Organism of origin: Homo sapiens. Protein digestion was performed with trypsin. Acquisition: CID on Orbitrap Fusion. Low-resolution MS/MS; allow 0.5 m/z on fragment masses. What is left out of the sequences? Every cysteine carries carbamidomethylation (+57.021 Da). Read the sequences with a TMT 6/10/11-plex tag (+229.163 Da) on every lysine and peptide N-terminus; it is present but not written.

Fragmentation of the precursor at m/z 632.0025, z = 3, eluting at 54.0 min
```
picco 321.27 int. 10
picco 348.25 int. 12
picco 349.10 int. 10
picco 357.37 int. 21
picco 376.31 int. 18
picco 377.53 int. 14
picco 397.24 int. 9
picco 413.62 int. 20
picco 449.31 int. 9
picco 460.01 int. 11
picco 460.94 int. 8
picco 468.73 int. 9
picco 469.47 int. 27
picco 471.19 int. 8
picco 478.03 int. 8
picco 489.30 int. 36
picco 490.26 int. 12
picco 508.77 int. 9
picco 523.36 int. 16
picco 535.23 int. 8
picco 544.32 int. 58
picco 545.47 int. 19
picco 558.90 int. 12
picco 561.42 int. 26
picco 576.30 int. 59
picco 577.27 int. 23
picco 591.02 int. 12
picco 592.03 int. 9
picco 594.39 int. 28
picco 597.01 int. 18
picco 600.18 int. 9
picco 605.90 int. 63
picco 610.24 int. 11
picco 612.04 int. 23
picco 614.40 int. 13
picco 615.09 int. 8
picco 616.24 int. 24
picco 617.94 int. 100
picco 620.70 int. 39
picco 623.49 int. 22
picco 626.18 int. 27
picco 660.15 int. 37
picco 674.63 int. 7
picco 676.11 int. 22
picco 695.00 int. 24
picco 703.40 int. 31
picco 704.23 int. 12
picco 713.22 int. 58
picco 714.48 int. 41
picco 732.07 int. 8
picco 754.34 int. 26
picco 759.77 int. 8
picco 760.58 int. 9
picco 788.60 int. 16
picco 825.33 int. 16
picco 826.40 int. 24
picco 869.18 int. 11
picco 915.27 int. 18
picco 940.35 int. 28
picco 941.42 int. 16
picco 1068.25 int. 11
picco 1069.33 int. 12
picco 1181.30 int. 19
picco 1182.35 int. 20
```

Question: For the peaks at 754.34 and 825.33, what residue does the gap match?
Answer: The gap is 70.99, which matches alanine (A), residue mass 71.04.

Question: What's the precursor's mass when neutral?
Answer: 1892.986 Da, which is the difference m/z − 1.00728 multiplied by 3.

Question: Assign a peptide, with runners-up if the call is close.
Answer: GQEPLADQLHSGISGR (99%)

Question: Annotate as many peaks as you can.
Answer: y6 at 576.30, b3 at 544.32, y7 at 713.22, b10++ at 660.15, y5 at 489.30, b11++ at 703.40, b7 at 940.35, p-H2O+++ at 626.18, b5 at 754.34, y8 at 826.40, y6 iso1 at 577.27, y13++ at 676.11, y7++ or y10+++ at 357.37, b3 iso1 at 545.47, b7 iso1 at 941.42, b13++ at 788.60, b6 at 825.33, y5 iso1 at 490.26, y10 at 1069.33, b2-H2O at 397.24, y9++ at 478.03, y10++ or b8++ at 535.23, y5-H2O at 471.19

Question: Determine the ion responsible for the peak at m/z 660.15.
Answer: It is b10++ at m/z 660.15: the first 10 residues (GQEPLADQLH), charge 2+.

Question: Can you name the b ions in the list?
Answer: b3, b5, b6, b7, b10, b11 and b13.

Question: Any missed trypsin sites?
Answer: Zero.

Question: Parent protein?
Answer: Cyclin-dependent kinase inhibitor 1C (CDKN1C, P49918), residues 234 to 249.